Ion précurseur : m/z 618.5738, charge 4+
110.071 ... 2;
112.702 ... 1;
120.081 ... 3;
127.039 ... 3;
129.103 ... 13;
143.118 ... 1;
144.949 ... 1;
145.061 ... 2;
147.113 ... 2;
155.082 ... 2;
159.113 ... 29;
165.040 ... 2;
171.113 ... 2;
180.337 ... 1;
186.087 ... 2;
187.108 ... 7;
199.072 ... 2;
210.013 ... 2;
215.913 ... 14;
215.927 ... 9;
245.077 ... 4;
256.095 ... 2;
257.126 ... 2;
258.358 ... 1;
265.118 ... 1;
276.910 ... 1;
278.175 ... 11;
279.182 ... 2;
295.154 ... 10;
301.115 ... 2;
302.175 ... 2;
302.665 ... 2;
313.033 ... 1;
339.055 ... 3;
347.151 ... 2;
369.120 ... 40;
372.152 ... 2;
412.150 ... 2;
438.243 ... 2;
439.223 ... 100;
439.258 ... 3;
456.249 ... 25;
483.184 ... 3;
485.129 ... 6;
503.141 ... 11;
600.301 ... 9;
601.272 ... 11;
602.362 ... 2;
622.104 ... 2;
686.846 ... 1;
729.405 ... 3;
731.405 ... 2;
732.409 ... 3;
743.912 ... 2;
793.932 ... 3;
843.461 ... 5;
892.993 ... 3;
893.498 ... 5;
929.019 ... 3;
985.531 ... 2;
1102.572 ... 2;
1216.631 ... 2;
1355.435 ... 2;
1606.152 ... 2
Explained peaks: 129.103 y1-H2O | 147.113 y1 | 159.113 a2 | 187.108 b2 | 600.301 y11-NH3^2 | 602.362 y5 | 729.405 y13^2 | 731.405 y6 | 793.932 y14^2 | 843.461 y15^2 | 892.993 y16^2 | 893.498 y16^2 iso1 | 985.531 y18^2 | 1102.572 y10 | 1216.631 y11
Ranked matches:
1. SVEDANAVVEKLNGNTVEGREIK, probability 99%
Mods: none | Calculated monoisotopic mass: 2470.2663 Da | Precursor mass error: -0.1 ppm | Bond coverage: 11 of 22 | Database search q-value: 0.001 | Precursor neutral mass: 2470.266 Da

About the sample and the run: This one is from Arabidopsis thaliana. Experimental condition: strain: Col-0; material: leaf (rosette); genotype: wild type; time: 6 weeks; extract: TCA/acetone extract, SCX peptide enrichment. The digest was prepared with trypsin. The experiment used Q Exactive HF-X as its mass spectrometer.